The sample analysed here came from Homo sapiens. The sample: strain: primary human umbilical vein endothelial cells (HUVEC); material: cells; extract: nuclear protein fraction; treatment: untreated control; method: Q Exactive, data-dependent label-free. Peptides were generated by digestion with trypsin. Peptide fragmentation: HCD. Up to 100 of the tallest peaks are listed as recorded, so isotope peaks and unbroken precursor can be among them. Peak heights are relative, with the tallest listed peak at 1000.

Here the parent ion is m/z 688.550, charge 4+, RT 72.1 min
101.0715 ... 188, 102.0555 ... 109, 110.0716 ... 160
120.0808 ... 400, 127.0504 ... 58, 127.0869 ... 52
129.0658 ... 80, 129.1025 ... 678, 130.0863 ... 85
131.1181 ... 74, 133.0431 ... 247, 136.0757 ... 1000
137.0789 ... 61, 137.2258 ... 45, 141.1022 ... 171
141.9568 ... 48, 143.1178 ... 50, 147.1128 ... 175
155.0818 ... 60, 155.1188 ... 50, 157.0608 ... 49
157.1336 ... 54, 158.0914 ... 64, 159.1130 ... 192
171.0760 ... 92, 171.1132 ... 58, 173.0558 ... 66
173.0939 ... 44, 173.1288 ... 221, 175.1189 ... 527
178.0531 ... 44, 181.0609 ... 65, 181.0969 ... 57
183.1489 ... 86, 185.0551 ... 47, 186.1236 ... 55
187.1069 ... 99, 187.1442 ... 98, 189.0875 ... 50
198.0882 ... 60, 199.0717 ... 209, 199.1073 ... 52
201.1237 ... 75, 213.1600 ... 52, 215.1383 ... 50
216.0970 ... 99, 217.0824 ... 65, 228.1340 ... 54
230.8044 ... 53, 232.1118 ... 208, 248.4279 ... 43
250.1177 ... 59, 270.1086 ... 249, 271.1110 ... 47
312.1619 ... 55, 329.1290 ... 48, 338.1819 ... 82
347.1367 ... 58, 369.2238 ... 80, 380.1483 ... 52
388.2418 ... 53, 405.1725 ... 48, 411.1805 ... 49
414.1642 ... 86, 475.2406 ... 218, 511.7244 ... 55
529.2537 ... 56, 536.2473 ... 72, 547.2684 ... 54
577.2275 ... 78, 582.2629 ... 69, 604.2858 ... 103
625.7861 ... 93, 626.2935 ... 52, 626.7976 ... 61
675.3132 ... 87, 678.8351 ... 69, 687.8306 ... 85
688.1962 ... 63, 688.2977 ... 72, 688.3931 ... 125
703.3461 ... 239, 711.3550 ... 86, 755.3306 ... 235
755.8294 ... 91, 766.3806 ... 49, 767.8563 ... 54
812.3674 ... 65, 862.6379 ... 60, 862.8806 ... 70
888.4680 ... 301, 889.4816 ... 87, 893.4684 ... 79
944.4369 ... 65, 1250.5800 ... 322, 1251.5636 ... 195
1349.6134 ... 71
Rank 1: ESTNYPGDYTLC[+57.0215]VSC[+57.0215]DGKVEHYR as its M+1 isotope
How sure: 0.90
Could also be: none close
PTMs: carbamidomethylation on C12 and carbamidomethylation on C15 | Molecular formula: C116H172N32O42S2 | Theoretical neutral mass: 2749.1748 Da | Explained intensity: 46% | From protein: Tyrosine-protein kinase CSK (CSK, P41240) | Observed mass: 2750.171 Da (M+1 peak) | Stretches of unproven order: E1-S2, T3-L11, C15-D16, G17-K18
Fragment annotation: 102.0555 (a1), 110.0716 (imm(H)), 133.0431 (imm(C(cam))), 136.0757 (imm(Y)), 137.0789 (imm(Y) isotope), 158.0914 (y1-NH3), 175.1189 (y1), 189.0875 (a2), 199.0717 (b2-H2O), 217.0824 (b2), 270.1086 (int(PGD)), 271.1110 (int(PGD) isotope), 329.1290 (int(C[+57.0215]VS-H2O)), 338.1819 (y2), 347.1367 (int(C[+57.0215]VS)), 414.1642 (b4-H2O), 475.2406 (y3), 577.2275 (b5-H2O), 582.2629 (y9++), 604.2858 (y4), 625.7861 (y10++), 626.2935 (y10++ isotope), 626.7976 (y10++ 2nd isotope), 675.3132 (y11++), 688.2977 (p++++), 703.3461 (y5), 755.3306 (y12++), 755.8294 (y12++ isotope), 888.4680 (y7), 1250.5800 (y10), 1349.6134 (y11)